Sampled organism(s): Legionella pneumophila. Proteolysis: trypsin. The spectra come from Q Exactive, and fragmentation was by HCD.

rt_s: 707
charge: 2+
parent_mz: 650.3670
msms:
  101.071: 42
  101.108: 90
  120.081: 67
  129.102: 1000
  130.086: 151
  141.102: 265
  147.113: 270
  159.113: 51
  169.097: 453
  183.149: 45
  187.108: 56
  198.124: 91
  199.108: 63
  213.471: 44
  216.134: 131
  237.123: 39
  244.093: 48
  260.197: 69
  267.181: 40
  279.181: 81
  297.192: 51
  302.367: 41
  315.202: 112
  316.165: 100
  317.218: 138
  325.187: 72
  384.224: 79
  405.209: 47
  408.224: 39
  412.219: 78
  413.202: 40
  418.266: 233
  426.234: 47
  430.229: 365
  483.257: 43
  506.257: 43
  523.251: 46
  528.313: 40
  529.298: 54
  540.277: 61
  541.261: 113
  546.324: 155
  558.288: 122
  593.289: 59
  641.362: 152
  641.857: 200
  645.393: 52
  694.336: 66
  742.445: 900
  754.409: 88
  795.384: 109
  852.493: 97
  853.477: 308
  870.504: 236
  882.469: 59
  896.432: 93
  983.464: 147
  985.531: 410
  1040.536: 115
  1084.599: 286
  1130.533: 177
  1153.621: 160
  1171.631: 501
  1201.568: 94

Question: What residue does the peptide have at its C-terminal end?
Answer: That is lysine (K).

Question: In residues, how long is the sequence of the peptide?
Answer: Residues: 12.

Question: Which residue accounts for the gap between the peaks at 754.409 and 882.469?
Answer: The peaks are 128.060 apart, matching glutamine (Q) with residue mass 128.059.

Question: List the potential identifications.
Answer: KSVDQPVQTGLK (confidence 99%)

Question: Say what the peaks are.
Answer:
147.113 → y1+ +K
260.197 → y2+ +L
317.218 → y3+ +G
418.266 → y4+ +T
546.324 → y5+ +Q
645.393 → y6+ +V
742.445 → y7+ +P
870.504 → y8+ +Q
985.531 → y9+ +D
1084.599 → y10+ +V
1171.631 → y11+ +S
216.134 → b2+ +KS
315.202 → b3+ +V
430.229 → b4+ +D
558.288 → b5+ +Q
754.409 → b7+ +PV
882.469 → b8+ +Q
1040.536 → b10+ +TG
1153.621 → b11+ +L
129.102 → y1-H2O+
130.086 → y1-NH3+
528.313 → y5-H2O+
529.298 → y5-NH3+
852.493 → y8-H2O+
853.477 → y8-NH3+
198.124 → b2-H2O+
199.108 → b2-NH3+
297.192 → b3-H2O+
412.219 → b4-H2O+
413.202 → b4-NH3+
540.277 → b5-H2O+
541.261 → b5-NH3+
483.257 → b9-H2O++
101.108 → a1+
641.362 → precursor-H2O++
641.857 → precursor-NH3++
159.113 → internal SV-CO
169.097 → internal SV-H2O
187.108 → internal SV
244.093 → internal DQ
325.187 → internal QPV
426.234 → internal PVQT
101.071 → imm. Q